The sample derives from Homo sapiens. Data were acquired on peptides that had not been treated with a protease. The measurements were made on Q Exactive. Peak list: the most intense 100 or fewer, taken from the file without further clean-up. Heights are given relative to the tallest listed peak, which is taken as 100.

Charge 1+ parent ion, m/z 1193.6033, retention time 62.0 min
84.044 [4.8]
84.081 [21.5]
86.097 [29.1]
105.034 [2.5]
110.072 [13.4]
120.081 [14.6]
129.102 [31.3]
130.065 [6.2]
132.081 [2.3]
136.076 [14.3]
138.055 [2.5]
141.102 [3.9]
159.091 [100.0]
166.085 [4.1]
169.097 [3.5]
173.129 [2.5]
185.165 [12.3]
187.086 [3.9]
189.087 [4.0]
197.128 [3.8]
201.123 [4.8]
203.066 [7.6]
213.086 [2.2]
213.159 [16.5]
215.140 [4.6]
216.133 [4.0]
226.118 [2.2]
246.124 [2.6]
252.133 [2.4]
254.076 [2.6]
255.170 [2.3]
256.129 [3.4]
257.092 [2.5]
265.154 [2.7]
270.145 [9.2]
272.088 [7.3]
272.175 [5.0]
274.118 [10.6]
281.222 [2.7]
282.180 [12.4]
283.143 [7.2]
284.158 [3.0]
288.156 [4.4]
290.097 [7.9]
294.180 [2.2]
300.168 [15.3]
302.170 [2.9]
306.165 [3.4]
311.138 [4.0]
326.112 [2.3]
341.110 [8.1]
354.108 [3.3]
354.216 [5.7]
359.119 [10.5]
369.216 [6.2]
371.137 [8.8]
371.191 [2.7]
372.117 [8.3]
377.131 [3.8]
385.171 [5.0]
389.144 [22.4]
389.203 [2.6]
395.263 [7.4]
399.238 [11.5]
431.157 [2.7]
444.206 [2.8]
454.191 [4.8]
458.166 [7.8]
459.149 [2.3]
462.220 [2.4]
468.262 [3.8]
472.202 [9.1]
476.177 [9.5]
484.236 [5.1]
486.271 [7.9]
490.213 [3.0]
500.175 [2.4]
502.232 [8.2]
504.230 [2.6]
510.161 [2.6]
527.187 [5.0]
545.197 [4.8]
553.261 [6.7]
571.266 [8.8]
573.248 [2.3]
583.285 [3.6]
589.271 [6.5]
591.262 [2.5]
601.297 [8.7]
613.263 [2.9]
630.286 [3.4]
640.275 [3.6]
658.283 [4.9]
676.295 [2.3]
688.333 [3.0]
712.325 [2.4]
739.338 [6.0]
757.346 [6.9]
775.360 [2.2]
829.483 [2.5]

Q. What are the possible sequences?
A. {"VLWSDSSITSV": 0.99}

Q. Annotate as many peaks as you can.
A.
y(3) +TSV	306.165
b(2) +VL	213.159
b(3) +W	399.238
b(4) +S	486.271
b(5) +D	601.297
b(6) +S	688.333
b(7) +S	775.360
y(3)-18	288.156
b(5)-18	583.285
b(7)-18	757.346
a(2)	185.165
SDS-18 internal	272.088
SIT-18 internal	284.158
SDS internal	290.097
SIT internal	302.170
WSD-18 internal	371.137
SDSS internal	377.131
WSD internal	389.144
SSIT internal	389.203
WSDS internal	476.177
LWSD internal	502.232
Imm-L/I	86.097
Imm-W	159.091

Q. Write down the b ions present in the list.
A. b2, b3, b4, b5, b6 and b7.

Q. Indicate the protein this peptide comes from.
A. Zinc finger CCHC domain-containing protein 14 (ZCCHC14, Q8WYQ9), residues 120 to 130.

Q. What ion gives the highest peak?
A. The annotation at m/z 159.091 is Imm-W, which stands for the immonium ion of tryptophan.

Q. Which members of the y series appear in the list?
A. y3.